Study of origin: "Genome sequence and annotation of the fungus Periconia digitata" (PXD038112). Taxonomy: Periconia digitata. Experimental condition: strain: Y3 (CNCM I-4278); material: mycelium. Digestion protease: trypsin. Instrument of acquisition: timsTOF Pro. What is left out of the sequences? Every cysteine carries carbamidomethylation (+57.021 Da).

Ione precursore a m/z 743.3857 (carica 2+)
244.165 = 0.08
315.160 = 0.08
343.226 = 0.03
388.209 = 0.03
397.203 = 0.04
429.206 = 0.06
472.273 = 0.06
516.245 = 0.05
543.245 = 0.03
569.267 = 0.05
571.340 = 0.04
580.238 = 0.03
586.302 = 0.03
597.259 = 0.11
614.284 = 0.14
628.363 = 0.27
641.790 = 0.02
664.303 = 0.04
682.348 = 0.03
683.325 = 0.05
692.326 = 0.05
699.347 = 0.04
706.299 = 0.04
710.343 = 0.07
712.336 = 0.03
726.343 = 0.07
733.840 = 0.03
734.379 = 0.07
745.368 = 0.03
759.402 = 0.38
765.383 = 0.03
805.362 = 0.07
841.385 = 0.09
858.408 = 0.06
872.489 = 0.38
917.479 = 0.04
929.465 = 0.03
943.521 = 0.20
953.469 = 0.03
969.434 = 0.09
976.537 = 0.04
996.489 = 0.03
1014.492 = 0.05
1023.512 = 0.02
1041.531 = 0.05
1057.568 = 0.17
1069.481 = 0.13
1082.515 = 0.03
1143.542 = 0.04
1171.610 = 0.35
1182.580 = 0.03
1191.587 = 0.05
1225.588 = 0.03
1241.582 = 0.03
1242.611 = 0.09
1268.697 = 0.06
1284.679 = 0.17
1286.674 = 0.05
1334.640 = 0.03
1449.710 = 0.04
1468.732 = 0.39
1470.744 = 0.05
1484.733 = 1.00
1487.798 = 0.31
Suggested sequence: NSINNALMGVEVPK
Certainty: 99%
Modifications: none; Calculated mass: 1484.7657 Da; Matched intensity: 49%; Backbone bonds with an ion: 11 of 13; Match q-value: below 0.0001; Protein's organism: Periconia digitata; Neutral mass: 1484.757 Da; Residues whose order the peaks leave open: N1-S2, P13-K14
Matched peaks: 872.489 y8, 759.402 y7, 1171.610 y11, 628.363 y6, 943.521 y9, 1057.568 y10, 1284.679 y12, 614.284 b6, 597.259 b6-NH3, 841.385 b8-NH3, 1242.611 b12, 244.165 y2, 315.160 b3, 734.379 precursor-H2O++, 710.343 b7-NH3, 858.408 b8, 429.206 b4, 472.273 y4, 1014.492 b10, 1143.542 b11, 571.340 y5, 1225.588 b12-NH3, 543.245 b5, 586.302 y11++, 343.226 y3, 996.489 b10-H2O